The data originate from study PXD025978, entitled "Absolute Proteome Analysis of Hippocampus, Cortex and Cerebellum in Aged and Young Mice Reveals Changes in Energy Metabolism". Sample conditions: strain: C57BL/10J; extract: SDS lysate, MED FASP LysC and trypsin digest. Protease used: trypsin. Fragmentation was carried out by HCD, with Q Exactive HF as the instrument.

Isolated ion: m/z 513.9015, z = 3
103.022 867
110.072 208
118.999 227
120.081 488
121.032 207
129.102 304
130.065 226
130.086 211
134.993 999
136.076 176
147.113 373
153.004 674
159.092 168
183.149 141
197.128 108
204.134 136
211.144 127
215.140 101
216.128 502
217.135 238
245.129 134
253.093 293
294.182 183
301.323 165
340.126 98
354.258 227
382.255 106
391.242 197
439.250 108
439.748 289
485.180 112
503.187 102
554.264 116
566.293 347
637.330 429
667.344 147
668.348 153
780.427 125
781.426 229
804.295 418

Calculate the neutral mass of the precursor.
The value is 1538.683 Da, the product of (m/z − 1.00728) and 3.

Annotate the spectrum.
147.113 [y1 +K], 294.182 [y2 +F], 566.293 [y5 +SAN], 637.330 [y6 +A], 253.093 [b2 +DH], 340.126 [b3 +S], 503.187 [b4 +Y], 804.295 [b6 +WD], 129.102 [y1-18], 130.086 [y1-17], 485.180 [b4-18], 110.072 [imm H], 120.081 [imm F], 136.076 [imm Y], 159.092 [imm W]

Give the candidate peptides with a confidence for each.
1. DHSYWDVASANFK (99%)

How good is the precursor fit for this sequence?
The m/z should be 513.9003 in theory, so the error is +2.4 ppm.

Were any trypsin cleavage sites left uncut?
No, none.

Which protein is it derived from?
Brefeldin A-inhibited guanine nucleotide-exchange protein 3 (Arfgef3, Q3UGY8), residues 1513 to 1525.